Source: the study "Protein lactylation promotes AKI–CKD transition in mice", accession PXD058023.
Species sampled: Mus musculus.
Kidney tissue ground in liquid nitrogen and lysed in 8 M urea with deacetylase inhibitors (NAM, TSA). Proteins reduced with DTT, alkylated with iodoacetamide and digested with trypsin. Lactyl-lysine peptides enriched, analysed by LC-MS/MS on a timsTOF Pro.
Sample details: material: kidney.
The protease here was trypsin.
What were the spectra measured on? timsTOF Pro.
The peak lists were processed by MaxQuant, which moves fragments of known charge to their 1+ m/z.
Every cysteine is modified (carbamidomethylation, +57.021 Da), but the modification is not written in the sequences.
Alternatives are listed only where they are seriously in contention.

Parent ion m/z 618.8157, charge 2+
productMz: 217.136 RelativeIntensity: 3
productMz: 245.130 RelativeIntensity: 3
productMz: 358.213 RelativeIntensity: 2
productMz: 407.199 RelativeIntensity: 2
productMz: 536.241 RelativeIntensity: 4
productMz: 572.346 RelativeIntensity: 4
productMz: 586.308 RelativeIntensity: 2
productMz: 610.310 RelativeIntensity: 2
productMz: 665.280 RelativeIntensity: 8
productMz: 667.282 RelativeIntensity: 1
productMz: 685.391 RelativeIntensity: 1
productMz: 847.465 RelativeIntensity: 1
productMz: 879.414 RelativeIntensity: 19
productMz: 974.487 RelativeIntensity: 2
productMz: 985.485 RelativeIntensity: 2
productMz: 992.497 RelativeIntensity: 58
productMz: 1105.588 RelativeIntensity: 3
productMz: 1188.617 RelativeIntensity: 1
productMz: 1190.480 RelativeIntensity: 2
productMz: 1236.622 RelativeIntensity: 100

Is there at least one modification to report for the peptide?
Yes. Modification(s): hydroxyisobutyrylation on K4.

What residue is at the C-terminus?
K = lysine.

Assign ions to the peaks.
217.136 → a2
245.130 → b2
358.213 → b3
407.199 → y3
536.241 → y4
572.346 → b4
586.308 → internal LK[+86.0368]EE
610.310 → prec-NH3(2+)
665.280 → y5
879.414 → y6
974.487 → y7-H2O
992.497 → y7
1105.588 → y8
1236.622 → prec

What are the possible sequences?
MILK[+86.0368]EEMEK [0.90]

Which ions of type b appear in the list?
b2, b3 and b4.

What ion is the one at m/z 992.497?
m/z 992.497 is y7: the last 7 residues (LKEEMEK), charge 1+.

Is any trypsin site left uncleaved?
There are none.